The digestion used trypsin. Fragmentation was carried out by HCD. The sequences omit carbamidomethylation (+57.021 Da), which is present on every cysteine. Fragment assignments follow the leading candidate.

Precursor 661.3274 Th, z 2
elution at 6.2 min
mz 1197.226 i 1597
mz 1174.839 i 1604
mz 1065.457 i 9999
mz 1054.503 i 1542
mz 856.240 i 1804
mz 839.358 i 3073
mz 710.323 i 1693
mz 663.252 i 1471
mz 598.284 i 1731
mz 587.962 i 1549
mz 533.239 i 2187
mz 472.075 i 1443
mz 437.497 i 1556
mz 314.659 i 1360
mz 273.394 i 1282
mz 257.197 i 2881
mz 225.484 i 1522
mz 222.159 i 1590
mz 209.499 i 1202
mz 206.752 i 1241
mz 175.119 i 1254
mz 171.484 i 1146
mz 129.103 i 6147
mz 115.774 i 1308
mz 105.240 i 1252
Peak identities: y1 175.12; y6 710.32; y7 839.36; y9 1065.46; y9^2+ 533.24; b2 257.20
Suggested sequence: KKPEEGSYNNR
Conf.: 0.90
Mods: none
Calculated mass: 1320.6422 Da
Share of listed intensity explained: 39%
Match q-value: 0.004
Neutral mass: 1320.640 Da
Order not fixed by the main ion series: P3-E4, G6-N10